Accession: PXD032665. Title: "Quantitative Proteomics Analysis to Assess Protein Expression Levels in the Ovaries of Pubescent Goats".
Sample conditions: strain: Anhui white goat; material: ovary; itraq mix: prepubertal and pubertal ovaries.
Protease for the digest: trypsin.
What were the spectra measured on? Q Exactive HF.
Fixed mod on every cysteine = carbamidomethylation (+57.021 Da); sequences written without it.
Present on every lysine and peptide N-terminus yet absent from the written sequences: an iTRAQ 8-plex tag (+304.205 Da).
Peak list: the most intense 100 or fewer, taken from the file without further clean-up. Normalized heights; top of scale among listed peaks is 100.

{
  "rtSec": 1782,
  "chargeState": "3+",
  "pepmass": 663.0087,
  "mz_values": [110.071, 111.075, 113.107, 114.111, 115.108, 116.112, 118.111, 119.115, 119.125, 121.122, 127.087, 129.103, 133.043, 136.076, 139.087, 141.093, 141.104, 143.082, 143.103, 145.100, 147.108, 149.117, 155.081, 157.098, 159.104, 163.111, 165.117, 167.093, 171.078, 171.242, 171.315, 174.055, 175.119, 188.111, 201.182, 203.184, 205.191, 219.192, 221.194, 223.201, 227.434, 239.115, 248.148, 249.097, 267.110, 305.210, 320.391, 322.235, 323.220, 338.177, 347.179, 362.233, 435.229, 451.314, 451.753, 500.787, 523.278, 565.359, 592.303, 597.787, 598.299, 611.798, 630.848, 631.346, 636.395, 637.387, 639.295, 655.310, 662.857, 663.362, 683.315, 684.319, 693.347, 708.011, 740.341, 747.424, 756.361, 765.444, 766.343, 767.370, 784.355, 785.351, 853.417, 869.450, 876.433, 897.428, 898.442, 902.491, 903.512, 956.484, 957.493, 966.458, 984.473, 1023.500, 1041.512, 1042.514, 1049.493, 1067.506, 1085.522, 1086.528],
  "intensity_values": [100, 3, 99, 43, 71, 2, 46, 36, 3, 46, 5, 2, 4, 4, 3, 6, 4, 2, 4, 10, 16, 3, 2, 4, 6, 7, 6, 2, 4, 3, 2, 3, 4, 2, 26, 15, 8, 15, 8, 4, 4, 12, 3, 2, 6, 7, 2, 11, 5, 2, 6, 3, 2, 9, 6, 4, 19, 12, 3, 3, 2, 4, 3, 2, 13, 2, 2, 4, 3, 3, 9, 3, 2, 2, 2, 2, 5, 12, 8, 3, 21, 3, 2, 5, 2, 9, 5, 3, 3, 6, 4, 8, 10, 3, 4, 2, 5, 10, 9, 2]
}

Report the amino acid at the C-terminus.
K (lysine).

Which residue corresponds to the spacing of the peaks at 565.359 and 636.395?
The gap is 71.036, which matches alanine (A), residue mass 71.037.

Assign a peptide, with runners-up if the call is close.
W[Dioxidation]CTISTHEANK (good)

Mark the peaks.
110.07: imm H
111.08: imm H iso1
113.11: reporter ion
114.11: reporter ion
115.11: reporter ion
116.11: reporter ion
118.11: reporter ion
119.12: reporter ion
121.12: reporter ion
133.04: imm C(cam)
239.12: int TH
249.10: int HE-H2O
267.11: int HE
305.21: intact tag
451.31: y1
451.75: y5²⁺
523.28: b1
565.36: y2
611.80: b7²⁺
636.40: y3
655.31: a2
683.32: b2
684.32: b2 iso1
747.42: y4-H2O
756.36: a3
765.44: y4
766.34: b3-H2O
784.36: b3
869.45: a4
897.43: b4
902.49: y5
956.48: a5
957.49: a5 iso1
966.46: b5-H2O
984.47: b5
1067.51: b6-H2O
1085.52: b6
1086.53: b6 iso1

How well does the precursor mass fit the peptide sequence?
Taking 663.0103 as the calculated m/z, the error equals -2.4 ppm.